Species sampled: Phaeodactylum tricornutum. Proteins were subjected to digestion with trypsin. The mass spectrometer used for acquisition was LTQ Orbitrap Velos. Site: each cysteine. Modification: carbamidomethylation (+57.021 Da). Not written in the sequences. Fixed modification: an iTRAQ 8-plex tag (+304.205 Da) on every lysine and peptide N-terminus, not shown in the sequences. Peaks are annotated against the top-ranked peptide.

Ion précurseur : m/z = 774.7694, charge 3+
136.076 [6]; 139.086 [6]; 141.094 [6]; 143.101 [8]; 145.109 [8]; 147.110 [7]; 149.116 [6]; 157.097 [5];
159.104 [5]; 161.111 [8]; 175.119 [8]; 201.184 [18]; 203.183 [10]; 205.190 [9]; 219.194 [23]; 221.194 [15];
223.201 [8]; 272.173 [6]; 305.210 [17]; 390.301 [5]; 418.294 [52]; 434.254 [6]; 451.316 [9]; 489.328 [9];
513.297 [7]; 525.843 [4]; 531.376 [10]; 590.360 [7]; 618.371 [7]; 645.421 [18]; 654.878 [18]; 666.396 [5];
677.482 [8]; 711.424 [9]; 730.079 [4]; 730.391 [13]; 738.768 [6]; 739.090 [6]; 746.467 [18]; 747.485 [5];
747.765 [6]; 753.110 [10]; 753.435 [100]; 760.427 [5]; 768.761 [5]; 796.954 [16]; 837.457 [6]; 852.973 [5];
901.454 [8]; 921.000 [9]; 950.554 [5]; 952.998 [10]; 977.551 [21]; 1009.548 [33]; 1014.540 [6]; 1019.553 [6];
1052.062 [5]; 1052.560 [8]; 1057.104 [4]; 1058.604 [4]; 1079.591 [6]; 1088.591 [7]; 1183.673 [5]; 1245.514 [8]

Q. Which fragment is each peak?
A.
y1	175.119
y2	272.173
tag ion	305.210
a1	390.301
b1	418.294
b2	489.328
b4++	525.843
b5++	590.360
b3	618.371
b6++	654.878
b7++	711.424
y6	730.391
p-CH4SO+++	753.435
p-H2O+++	768.761
b9++	796.954
y8-CH4SO	837.457
y12++	852.973
y8	901.454
y14-CH4SO++	921.000
y14++	952.998
y9	1014.540

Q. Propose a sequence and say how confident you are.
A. LAEKEELGNPLM[Oxidation]TPR
How sure: very high, 99%

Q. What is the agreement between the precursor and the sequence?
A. The theoretical m/z is 774.7698, which gives an error of -0.5 ppm.

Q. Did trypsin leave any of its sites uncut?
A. Uncut after K4; total 1.

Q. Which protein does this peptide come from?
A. Uncharacterized protein (PTTT1_LOCUS49946, A0A8J9X9R7), residues 243 to 257.